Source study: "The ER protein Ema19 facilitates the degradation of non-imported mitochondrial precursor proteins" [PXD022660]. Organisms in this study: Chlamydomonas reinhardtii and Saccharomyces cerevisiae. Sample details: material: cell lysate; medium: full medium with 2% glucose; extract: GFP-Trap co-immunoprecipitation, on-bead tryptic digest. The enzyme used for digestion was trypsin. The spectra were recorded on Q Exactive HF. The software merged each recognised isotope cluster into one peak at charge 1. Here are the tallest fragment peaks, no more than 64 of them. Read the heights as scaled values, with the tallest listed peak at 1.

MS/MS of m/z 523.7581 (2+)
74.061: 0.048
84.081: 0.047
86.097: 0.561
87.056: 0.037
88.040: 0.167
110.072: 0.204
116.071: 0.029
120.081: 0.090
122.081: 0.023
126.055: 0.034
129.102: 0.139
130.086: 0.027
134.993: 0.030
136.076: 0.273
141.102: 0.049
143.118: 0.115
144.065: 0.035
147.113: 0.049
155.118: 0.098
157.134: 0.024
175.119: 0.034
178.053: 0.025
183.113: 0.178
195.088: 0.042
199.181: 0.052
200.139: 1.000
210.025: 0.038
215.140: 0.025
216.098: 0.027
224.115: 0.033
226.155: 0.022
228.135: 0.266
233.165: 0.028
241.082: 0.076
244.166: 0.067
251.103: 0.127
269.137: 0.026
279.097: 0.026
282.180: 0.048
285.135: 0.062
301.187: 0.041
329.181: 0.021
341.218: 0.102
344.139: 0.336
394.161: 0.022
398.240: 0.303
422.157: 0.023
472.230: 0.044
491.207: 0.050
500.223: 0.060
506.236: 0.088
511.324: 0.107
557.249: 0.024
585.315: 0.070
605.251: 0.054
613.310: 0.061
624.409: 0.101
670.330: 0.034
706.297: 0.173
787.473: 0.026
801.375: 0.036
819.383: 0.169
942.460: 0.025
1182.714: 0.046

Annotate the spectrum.
  200.139 a2
  86.097 L/I immonium
  344.139 y3
  228.135 b2
  110.072 H immonium
  706.297 y6
  819.383 y7
  341.218 b3
  120.081 F immonium
  285.135 internal FH
  500.223 internal TNFH
  605.251 y5
  491.207 y4
  74.061 T immonium
  195.088 internal HG
  87.056 a1
  801.375 y7-H2O
  216.098 internal TN
  215.140 internal LT
  329.181 internal LTN

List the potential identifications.
  NLLTNFHGM (high, 99%)

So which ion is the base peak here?
What appears at m/z 200.139 is a2, namely the first 2 residues (NL), charge 1+, minus CO.

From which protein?
Small ribosomal subunit protein eS1B (RPS1B, P23248, Saccharomyces cerevisiae), residues 95 to 103 (shared; other genes: 1).

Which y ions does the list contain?
y3, y4, y5, y6 and y7.

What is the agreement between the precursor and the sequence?
Theoretical m/z = 523.7580, thus error = +0.1 ppm.